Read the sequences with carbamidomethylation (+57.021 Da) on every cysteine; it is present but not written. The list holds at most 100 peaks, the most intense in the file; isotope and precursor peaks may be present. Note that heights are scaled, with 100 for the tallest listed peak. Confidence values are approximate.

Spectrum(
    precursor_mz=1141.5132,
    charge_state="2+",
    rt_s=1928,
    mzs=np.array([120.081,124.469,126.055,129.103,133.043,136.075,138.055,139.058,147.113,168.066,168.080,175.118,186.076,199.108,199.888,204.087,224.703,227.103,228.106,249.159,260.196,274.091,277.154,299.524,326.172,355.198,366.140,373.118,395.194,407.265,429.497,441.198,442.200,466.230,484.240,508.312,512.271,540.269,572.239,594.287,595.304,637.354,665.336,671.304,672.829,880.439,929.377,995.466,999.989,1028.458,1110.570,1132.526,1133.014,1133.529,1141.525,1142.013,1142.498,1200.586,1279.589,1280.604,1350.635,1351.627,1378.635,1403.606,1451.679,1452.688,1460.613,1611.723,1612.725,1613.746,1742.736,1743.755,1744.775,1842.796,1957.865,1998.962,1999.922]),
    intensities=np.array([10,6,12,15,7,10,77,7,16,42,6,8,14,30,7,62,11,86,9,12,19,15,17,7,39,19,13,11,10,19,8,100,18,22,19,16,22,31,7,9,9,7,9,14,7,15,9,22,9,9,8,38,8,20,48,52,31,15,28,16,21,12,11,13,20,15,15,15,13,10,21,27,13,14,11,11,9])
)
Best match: PEVDVMCTAFHDNEETFLK (almost certain)
PTMs: only the fixed ones
Calculated mass: 2281.0031 Da
Error: +3.8 ppm
Stretches of unproven order: P1-E2, N13-E14
Peak labels: b4 = 441.198 | b2 = 227.103 | b3 = 326.172 | y9 = 1132.526 | b5 = 540.269 | a2 = 199.108 | y10 = 1279.589 | a5 = 512.271 | y8 = 995.466 | y11 = 1350.635 | y14 = 1742.736 | y9 13C = 1133.529 | y12 = 1451.679 | y3 = 407.265 | y2 = 260.196 | b4 13C = 442.200 | y1 = 147.113 | y4 = 508.312 | y7 = 880.439 | y12 13C = 1452.688 | y13 = 1611.723 | y1-H2O = 129.103 | b6 = 671.304 | y13 13C = 1612.725 | y11 13C = 1351.627 | Imm-F = 120.081 | b16-H2O++ = 929.377 | b2 13C = 228.106 | y17++ = 1028.458 | Imm-C(cam) = 133.043 | y5 = 637.354

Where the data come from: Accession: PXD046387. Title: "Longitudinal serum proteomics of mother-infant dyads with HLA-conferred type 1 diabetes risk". Source species: Homo sapiens. Sample conditions: material: serum; clinical group: HLA-conferred type 1 diabetes risk; time: time of delivery. Protein digestion was performed with trypsin. Setup: Q Exactive HF, HCD.